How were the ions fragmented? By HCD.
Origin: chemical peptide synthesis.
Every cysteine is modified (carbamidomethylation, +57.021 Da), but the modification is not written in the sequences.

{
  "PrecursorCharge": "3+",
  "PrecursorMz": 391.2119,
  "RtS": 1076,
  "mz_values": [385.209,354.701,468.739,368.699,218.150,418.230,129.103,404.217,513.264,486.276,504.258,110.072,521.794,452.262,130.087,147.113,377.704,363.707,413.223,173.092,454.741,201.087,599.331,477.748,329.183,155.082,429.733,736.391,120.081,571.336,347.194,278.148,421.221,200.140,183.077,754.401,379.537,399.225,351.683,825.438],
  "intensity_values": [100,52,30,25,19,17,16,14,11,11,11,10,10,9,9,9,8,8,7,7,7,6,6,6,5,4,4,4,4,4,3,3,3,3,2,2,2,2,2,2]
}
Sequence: EALRFHAEAK, very high, 99%
Modified residues: none
Intensity explained: 83%
Backbone bonds with an ion: 9 of 9
Neutral mass: 1170.614 Da
Fragment matches: 110.072 imm. H, 120.081 imm. F, 129.103 y(1)-H2O, 130.087 y(1)-NH3, 147.113 y(1), 173.092 a(2), 183.077 b(2)-H2O, 200.140 y(2)-H2O, 201.087 b(2), 218.150 y(2), 278.148 y(5)++, 329.183 y(3)-H2O, 347.194 y(3), 351.683 y(6)++, 368.699 b(6)-H2O++, 377.704 b(6)++, 385.209 precursor-H2O+++, 404.217 b(7)-H2O++, 413.223 b(7)++, 418.230 y(4), 421.221 y(7)-NH3++, 429.733 y(7)++, 452.262 b(4)-H2O, 468.739 b(8)-H2O++, 477.748 b(8)++, 486.276 y(8)++, 504.258 b(9)-H2O++, 513.264 b(9)++, 521.794 y(9)++, 599.331 b(5)-H2O, 736.391 b(6)-H2O, 754.401 b(6), 825.438 b(7)